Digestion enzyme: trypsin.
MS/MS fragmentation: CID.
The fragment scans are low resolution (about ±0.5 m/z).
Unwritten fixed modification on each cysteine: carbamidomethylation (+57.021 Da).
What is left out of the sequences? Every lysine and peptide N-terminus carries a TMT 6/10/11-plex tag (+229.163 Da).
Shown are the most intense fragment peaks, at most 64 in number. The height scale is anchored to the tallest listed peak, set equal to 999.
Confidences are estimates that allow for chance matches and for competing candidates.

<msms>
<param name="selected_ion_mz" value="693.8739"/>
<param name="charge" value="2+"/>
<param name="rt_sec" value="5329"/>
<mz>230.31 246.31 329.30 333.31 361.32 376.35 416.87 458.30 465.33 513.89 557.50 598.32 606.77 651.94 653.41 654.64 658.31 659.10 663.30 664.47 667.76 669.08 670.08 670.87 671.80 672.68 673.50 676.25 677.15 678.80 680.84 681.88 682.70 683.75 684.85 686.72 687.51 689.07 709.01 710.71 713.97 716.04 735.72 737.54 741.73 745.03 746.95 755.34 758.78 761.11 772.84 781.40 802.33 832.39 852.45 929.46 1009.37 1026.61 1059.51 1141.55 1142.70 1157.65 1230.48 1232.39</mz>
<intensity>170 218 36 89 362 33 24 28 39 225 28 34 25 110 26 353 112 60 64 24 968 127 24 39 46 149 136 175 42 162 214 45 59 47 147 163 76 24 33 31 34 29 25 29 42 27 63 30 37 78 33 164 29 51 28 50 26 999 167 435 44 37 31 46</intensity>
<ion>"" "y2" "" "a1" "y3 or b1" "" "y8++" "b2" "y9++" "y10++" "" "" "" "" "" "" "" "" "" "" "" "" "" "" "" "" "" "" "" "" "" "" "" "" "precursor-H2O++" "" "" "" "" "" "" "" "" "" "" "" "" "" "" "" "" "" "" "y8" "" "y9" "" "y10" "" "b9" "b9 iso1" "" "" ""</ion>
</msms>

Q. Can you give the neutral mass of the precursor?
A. The calculation (m/z − 1.00728) × 2 returns 1385.733 Da.

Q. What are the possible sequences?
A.
1) MPPPGGFLDAR (0.99)